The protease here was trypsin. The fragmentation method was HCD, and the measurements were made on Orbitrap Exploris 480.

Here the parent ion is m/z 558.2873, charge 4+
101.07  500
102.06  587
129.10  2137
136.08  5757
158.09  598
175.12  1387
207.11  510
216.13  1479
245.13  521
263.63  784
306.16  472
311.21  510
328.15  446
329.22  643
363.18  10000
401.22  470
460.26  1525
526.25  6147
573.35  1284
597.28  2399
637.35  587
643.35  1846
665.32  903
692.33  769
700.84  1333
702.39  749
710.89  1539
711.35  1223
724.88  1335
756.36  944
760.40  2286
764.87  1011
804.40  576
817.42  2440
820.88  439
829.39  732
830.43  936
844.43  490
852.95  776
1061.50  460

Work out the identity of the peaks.
101.07 = imm. Q | 102.06 = imm. E | 136.08 = imm. Y | 158.09 = y1-NH3 | 175.12 = y1 | 216.13 = b2 | 245.13 = int(LM) | 263.63 = y4(2+) | 306.16 = y2 | 311.21 = b3-H2O | 329.22 = b3 | 363.18 = y3 | 460.26 = b4 | 526.25 = y4 | 573.35 = b5 | 597.28 = y5 | 643.35 = b11(2+) | 665.32 = y11(2+) | 692.33 = y12-NH3(2+) | 700.84 = y12(2+) | 702.39 = b6 | 724.88 = b12(2+) | 756.36 = y13-NH3(2+) | 760.40 = b13(2+) | 764.87 = y13(2+) | 817.42 = b14(2+) | 820.88 = y14-NH3(2+) | 829.39 = y14(2+) | 844.43 = b15-NH3(2+) | 852.95 = b15(2+)

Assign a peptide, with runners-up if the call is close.
SKLMIEQALRDYANAYGMR (confidence 0.99)